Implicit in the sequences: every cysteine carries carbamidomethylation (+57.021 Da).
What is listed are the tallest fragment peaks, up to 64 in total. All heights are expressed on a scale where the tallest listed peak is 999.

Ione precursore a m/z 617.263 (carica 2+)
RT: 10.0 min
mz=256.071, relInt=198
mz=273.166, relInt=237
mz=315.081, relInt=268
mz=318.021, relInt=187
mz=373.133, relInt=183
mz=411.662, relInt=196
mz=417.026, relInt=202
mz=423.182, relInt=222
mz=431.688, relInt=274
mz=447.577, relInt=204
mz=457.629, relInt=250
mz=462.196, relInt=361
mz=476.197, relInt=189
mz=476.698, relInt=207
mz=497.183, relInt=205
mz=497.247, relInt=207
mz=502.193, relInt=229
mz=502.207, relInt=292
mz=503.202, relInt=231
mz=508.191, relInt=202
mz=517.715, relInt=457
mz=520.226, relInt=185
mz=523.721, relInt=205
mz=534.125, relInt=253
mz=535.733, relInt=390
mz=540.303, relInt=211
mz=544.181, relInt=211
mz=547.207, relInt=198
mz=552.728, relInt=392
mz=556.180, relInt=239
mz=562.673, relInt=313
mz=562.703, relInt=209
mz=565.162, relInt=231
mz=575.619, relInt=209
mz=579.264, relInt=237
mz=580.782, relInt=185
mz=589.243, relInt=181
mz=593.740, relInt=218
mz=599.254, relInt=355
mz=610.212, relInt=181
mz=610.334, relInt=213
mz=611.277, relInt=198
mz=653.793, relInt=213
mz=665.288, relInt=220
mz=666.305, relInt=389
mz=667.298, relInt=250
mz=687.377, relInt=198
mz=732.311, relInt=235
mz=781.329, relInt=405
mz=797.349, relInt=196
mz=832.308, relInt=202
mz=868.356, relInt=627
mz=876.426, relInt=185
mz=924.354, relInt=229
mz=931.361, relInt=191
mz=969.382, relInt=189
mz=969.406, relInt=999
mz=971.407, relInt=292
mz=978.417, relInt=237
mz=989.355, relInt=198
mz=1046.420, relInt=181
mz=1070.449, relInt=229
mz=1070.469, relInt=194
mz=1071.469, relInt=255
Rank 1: YTTSDFQEDK (confidence 0.99)
Modifications: none
Calculated mass: 1232.5197 Da
Explained intensity: 25%
Bond coverage: 5 of 9
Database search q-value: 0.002
Neutral mass: 1232.511 Da
Order taken from the database: F6-K10
Assigned peaks: 969.406 is y8+; 868.356 is y7+; 781.329 is y6+; 535.733 is y9++; 666.305 is y5+; 502.207 is y4-NH3+; 1071.469 is y9+ isotope; 476.698 is y8-NH3++; 1070.469 is y9+; 476.197 is y8-H2O++; 373.133 is int(QED)

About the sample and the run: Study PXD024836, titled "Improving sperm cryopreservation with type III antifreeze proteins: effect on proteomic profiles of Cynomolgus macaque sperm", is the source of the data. Proteins were cut into peptides with trypsin. Instrument | timsTOF Pro.